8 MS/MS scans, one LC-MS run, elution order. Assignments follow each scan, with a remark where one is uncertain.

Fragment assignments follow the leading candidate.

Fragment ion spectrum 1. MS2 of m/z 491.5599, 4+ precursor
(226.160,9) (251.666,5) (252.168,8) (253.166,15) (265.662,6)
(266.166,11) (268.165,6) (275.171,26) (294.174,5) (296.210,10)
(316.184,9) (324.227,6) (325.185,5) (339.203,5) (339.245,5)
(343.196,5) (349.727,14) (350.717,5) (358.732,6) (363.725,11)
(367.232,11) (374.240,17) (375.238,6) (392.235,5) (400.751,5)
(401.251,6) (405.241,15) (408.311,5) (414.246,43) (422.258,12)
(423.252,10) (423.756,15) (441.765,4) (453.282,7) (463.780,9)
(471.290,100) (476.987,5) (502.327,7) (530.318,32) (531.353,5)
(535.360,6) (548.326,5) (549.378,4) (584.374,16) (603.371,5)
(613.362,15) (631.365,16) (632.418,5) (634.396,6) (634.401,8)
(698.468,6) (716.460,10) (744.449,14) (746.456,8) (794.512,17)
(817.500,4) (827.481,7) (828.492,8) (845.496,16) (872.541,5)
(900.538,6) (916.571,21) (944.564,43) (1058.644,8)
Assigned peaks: 265.662 = b(4)^2 | 268.165 = int PVA | 275.171 = y(3) | 296.210 = b(2) | 316.184 = b(5)^2 | 324.227 = int PLI | 325.185 = int PVAG | 363.725 = b(6)-18^2 | 374.240 = y(4) | 414.246 = b(7)-18^2 | 423.252 = b(7)^2 | 463.780 = b(8)-18^2 | 471.290 = y(5) | 502.327 = a(4) | 530.318 = b(4) | 549.378 = int PKPLI | 584.374 = y(6) | 603.371 = a(5) | 613.362 = b(5)-18 | 631.365 = b(5) | 744.449 = b(6) | 794.512 = y(8) | 817.500 = a(7) | 827.481 = b(7)-18 | 828.492 = b(7)-18 isotope | 845.496 = b(7) | 900.538 = b(17)-17^2 | 916.571 = a(8) | 944.564 = b(8)
Putative IDs:
- (+26)-LRPHTLTVPKPLIPVAGK 85%
- something else 15%
Modifications: an acetaldehyde adduct on the N-terminus; Theoretical neutral mass: 1962.2142 Da; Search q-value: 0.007

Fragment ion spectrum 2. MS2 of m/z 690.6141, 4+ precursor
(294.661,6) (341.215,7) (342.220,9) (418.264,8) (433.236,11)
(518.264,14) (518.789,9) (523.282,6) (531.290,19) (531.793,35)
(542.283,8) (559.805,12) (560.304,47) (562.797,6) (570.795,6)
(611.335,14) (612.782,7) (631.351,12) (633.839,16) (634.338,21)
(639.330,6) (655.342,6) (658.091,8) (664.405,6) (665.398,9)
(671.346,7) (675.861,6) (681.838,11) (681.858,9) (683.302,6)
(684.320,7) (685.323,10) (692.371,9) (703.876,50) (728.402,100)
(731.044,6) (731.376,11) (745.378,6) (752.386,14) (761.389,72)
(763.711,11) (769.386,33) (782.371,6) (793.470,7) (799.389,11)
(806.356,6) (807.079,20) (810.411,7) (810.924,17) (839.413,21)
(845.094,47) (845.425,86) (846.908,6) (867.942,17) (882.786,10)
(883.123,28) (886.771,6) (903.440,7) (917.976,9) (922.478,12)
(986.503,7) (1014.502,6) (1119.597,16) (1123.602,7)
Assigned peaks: 341.215 = b(3) | 433.236 = y(9)^2 | 518.264 = y(6) | 611.335 = y(13)^2 | 631.351 = y(7) | 703.876 = y(16)^2 | 728.402 = y(8) | 731.044 = y(23)^3 | 731.376 = y(23)^3 isotope | 752.386 = y(17)-18^2 | 761.389 = y(17)^2 | 769.386 = y(24)^3 | 807.079 = y(25)^3 | 810.411 = b(16)-18^2 | 810.924 = y(18)^2 | 845.094 = y(26)^3 | 845.425 = y(26)^3 isotope | 867.942 = y(19)^2 | 882.786 = y(27)^3 | 883.123 = y(27)^3 isotope | 922.478 = y(10)
Putative IDs:
- ILNLDNDKVNVN(deam)GGAVSLGHPLGASGAR 98%
Modifications: deamidation on N12; Theoretical neutral mass: 2758.4362 Da; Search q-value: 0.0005

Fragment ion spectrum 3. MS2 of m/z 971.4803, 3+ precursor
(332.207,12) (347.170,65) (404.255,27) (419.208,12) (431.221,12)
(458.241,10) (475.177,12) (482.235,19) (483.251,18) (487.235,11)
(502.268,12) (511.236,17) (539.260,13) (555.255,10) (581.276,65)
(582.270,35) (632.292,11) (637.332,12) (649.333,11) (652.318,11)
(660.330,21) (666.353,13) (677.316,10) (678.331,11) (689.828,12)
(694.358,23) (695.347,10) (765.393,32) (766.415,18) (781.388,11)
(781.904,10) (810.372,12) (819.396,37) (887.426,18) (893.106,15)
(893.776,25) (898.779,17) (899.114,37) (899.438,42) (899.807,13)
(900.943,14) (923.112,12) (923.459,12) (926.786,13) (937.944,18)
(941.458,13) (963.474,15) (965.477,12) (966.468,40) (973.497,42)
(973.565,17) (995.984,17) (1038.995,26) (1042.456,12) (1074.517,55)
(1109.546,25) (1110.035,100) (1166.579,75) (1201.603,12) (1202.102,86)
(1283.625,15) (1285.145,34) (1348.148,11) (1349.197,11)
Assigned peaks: 347.170 = b(3) | 404.255 = y(3) | 431.221 = y(7)^2 | 502.268 = y(4)-17 | 539.260 = y(9)^2 | 581.276 = b(5) | 677.316 = b(6)-17 | 694.358 = b(6) | 765.393 = b(7) | 781.388 = y(14)^2 | 819.396 = b(8)-17 | 898.779 = y(25)^3 | 899.114 = y(25)^3 isotope | 923.459 = b(9) | 965.477 = precursor-18^3 | 1038.995 = y(19)^2 | 1074.517 = y(20)^2 | 1110.035 = y(21)^2 | 1166.579 = y(22)^2 | 1202.102 = y(23)^2 | 1283.625 = y(24)^2
Putative IDs:
- FAQYAIAASDEAIKDAGLTN(deam)DNIDKTR 50%
- FAQYAIAASDEAIKDAGLTNDN(deam)IDKTR 30%
- something else 20%
Too few site-determining ions to place the modification firmly.

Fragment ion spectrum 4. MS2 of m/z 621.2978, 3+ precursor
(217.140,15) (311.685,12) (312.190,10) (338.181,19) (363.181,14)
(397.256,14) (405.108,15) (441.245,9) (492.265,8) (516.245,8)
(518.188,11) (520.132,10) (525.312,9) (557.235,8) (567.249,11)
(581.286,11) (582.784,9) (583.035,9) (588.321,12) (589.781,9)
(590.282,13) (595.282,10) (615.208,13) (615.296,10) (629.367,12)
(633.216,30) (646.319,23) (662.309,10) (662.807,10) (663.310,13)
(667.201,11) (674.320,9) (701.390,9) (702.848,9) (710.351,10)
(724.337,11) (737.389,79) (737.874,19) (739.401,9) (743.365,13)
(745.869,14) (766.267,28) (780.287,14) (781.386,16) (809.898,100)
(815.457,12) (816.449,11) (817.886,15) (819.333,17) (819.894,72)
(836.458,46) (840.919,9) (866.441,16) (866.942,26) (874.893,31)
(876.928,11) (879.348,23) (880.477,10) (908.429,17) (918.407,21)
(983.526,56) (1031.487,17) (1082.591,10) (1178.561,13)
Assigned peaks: 311.685 = y(5)^2 | 397.256 = y(3) | 405.108 = int N(deam)C(cam)E | 492.265 = y(8)^2 | 518.188 = b(4) | 520.132 = int N(deam)C(cam)ED | 525.312 = y(4) | 615.208 = b(5)-18 | 615.296 = precursor-18^3 | 633.216 = b(5) | 737.389 = y(6) | 780.287 = b(6) | 836.458 = y(7) | 874.893 = y(14)^2 | 879.348 = b(7) | 983.526 = y(8) | 1082.591 = y(9)
Putative IDs:
- IN(deam)C(cam)EDFVFVDPQHLK 95%
Modifications: deamidation on N2 and carbamidomethylation on C3; Theoretical neutral mass: 1860.8716 Da; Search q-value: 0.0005

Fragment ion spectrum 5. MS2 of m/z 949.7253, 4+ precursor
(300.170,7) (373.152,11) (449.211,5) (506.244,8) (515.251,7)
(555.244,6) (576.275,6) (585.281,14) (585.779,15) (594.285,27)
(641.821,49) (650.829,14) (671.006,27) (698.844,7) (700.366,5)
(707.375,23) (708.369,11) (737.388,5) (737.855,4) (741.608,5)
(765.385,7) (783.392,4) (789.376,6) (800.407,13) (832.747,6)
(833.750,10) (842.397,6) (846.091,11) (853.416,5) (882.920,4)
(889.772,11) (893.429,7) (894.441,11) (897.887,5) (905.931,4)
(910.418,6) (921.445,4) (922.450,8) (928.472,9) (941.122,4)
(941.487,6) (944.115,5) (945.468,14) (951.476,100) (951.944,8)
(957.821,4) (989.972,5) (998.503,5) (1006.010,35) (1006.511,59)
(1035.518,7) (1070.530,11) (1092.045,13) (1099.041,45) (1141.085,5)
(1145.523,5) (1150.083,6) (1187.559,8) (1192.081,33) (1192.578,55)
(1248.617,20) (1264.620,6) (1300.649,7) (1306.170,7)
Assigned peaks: nothing assigned
Putative IDs: no peptide assigned

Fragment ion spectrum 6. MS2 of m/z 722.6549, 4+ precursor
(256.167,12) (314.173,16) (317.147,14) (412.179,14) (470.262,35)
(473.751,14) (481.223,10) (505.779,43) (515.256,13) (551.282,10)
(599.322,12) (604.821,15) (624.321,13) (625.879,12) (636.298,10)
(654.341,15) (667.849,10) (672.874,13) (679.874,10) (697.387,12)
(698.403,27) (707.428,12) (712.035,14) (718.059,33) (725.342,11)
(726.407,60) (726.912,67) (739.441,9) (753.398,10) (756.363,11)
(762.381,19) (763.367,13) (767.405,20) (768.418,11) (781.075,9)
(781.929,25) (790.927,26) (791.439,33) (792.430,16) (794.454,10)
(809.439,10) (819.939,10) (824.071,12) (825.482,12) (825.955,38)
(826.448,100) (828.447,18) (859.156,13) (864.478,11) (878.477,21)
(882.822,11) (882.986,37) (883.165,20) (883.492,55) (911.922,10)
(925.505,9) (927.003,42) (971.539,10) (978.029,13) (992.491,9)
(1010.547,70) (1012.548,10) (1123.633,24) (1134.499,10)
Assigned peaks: 314.173 = b(3) | 470.262 = b(9)^2 | 505.779 = b(10)^2 | 625.879 = y(11)^2 | 707.428 = y(6) | 726.407 = y(14)^2 | 726.912 = y(14)^2 isotope | 767.405 = b(16)-17^2 | 781.929 = y(15)-18^2 | 790.927 = y(15)^2 | 792.430 = y(23)^3 | 794.454 = y(7) | 826.448 = y(16)^2 | 882.986 = y(17)^2 | 883.492 = y(17)^2 isotope | 925.505 = y(8) | 1010.547 = b(10) | 1123.633 = b(11)
Putative IDs:
- IEAAKPTIDAILAQ(deam)GGSVILMSHLGRPK 85%
- something else 15%
Modifications: deamidation on Q14; Theoretical neutral mass: 2886.6001 Da; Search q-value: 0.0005

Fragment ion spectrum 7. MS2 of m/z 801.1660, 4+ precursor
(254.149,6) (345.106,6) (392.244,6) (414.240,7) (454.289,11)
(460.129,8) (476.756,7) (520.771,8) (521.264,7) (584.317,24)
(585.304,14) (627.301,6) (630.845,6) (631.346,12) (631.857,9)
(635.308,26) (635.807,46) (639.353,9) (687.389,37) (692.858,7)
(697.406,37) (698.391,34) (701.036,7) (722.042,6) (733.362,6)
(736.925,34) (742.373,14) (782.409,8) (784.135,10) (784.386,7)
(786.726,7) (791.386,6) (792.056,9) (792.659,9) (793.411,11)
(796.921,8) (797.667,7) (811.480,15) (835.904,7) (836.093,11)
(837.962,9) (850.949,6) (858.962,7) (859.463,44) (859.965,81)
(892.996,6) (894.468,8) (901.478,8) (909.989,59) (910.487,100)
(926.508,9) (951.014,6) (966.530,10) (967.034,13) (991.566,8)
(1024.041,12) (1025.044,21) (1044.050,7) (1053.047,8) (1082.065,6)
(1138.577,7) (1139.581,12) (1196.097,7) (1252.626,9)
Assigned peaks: 521.264 = b(9)^2 | 585.304 = b(5) | 630.845 = y(11)^2 | 635.807 = b(12)^2 | 687.389 = y(12)^2 | 698.391 = b(6) | 736.925 = y(13)^2 | 791.386 = b(15)-17^2 | 796.921 = precursor-17^4 | 811.480 = b(7) | 850.949 = y(15)-17^2 | 859.463 = y(15)^2 | 859.965 = y(15)^2 isotope | 901.478 = y(16)-17^2 | 909.989 = y(16)^2 | 910.487 = y(16)^2 isotope | 926.508 = b(8) | 966.530 = y(17)^2 | 967.034 = y(17)^2 isotope | 1024.041 = y(18)^2 | 1044.050 = y(19)-17^2 | 1138.577 = y(21)^2 | 1196.097 = y(22)^2 | 1252.626 = y(23)^2
Putative IDs:
- KPLN(deam)MILDDGGDLTNMVIDRYPELVAGIK 70%
- KPLNMILDDGGDLTNMVIDRYPELVAGIK with an M+1 precursor 10%
- something else 20%
The extra dalton could be deamidation or an isotope peak.

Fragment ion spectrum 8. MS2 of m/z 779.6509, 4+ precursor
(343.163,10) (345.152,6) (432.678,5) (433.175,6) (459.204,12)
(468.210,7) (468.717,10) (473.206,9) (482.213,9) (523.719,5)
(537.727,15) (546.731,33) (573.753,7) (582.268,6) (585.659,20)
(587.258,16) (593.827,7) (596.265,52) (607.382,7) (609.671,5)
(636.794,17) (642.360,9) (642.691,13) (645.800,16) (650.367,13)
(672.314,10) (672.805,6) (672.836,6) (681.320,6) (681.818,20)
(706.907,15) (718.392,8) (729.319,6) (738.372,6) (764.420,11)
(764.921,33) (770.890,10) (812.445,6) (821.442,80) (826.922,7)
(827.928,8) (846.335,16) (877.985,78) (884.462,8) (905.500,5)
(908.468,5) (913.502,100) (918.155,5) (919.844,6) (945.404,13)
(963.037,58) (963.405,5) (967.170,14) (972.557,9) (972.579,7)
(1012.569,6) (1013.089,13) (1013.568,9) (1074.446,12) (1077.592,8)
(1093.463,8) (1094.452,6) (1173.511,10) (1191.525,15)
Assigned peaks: 432.678 = b(7)^2 | 473.206 = b(8)-18^2 | 482.213 = b(8)^2 | 537.727 = b(9)-18^2 | 546.731 = b(9)^2 | 585.659 = y(15)^3 | 587.258 = b(10)-18^2 | 593.827 = y(10)^2 | 596.265 = b(10)^2 | 607.382 = y(5) | 636.794 = b(11)-18^2 | 642.360 = y(17)^3 | 642.691 = y(17)^3 isotope | 645.800 = b(11)^2 | 650.367 = y(11)^2 | 672.314 = b(12)-18^2 | 672.805 = b(12)-17^2 | 681.320 = b(12)^2 | 706.907 = y(12)^2 | 718.392 = y(19)^3 | 764.420 = y(13)^2 | 812.445 = y(14)-18^2 | 821.442 = y(14)^2 | 846.335 = b(7)-18 | 877.985 = y(15)^2 | 913.502 = y(16)^2 | 918.155 = y(24)^3 | 945.404 = b(8)-18 | 963.037 = y(17)^2 | 963.405 = b(8) | 967.170 = y(25)^3 | 972.557 = y(8) | 1012.569 = y(18)^2 | 1074.446 = b(9)-18 | 1173.511 = b(10)-18 | 1191.525 = b(10)
Putative IDs:
- ESFNRDN(deam)VEVVAINDLLDVDHLAYLLK 50%
- ESFN(deam)RDNVEVVAINDLLDVDHLAYLLK 45%
Too few site-determining ions to place the modification firmly.

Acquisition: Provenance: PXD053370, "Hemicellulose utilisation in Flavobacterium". Source organism: Flavobacterium sp. F52. Experimental condition: strain: DSM2064 (UW101); material: whole cells; medium: minimal A medium with glucose. Digestion: trypsin. Spectra were acquired on Orbitrap Fusion.